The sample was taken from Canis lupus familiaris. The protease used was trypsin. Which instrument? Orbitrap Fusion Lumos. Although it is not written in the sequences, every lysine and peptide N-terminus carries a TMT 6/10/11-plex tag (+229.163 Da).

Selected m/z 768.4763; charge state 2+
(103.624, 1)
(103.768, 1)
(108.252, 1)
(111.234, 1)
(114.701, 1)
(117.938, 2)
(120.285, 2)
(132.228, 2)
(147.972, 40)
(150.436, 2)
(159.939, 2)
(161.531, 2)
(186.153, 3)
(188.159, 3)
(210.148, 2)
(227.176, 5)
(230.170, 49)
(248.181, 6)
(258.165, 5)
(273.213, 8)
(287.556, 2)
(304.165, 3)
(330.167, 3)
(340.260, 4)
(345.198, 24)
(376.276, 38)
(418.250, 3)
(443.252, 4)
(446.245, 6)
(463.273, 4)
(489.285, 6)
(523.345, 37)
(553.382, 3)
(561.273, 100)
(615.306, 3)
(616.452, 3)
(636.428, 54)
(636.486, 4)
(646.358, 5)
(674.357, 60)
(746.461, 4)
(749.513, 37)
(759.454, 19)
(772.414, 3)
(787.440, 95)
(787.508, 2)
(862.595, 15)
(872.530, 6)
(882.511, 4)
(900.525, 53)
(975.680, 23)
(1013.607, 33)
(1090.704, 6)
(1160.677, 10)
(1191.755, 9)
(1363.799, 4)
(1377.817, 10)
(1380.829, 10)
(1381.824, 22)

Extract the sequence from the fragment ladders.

Precursor m/z 768.4763 at 2+ works out to 1534.938 Da neutral mass.

y ladder (C-terminus first), start = water + proton (19.018):
y1 376.276: +357.258 = K(+229.16)
y2 523.345: +147.069 = F
y3 636.428: +113.083 = L/I
y4 749.513: +113.085 = L/I
y5 862.595: +113.082 = L/I
y6 975.680: +113.085 = L/I
y7 1090.704: +115.024 = D
y8 1191.755: +101.051 = T
Step from the last y ion to MH+: 344.19 = D with the terminal +229.16

With a proton (1.007) as the starting point, the b ladder from the N-terminus reads:
b1 345.198: +344.191 = D with the terminal +229.16
b2 446.245: +101.047 = T
b3 561.273: +115.028 = D
b4 674.357: +113.084 = L/I
b5 787.440: +113.083 = L/I
b6 900.525: +113.085 = L/I
b7 1013.607: +113.082 = L/I
b8 1160.677: +147.070 = F
MH+ - H2O - last b ion: 357.26 = K(+229.16)

matched_peptide = DTDLLILFK; calculated_mass = 1534.938 Da. Caveat: nothing in these steps tells L from I.

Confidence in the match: high
What each peak is: LL internal at 227.18, tag ion at 230.17, TDL internal at 330.17, LLI internal at 340.26, b1 at 345.20, y1 at 376.28, a2 at 418.25, TDLL internal at 443.25, b2 at 446.25, y2 at 523.35, b3 at 561.27, y3 at 636.43, a4 at 646.36, b4 at 674.36, y4 at 749.51, b5 at 787.44, y5 at 862.60, a6 at 872.53, b6-H2O at 882.51, b6 at 900.53, y6 at 975.68, b7 at 1013.61, y7 at 1090.70, b8 at 1160.68, y8 at 1191.76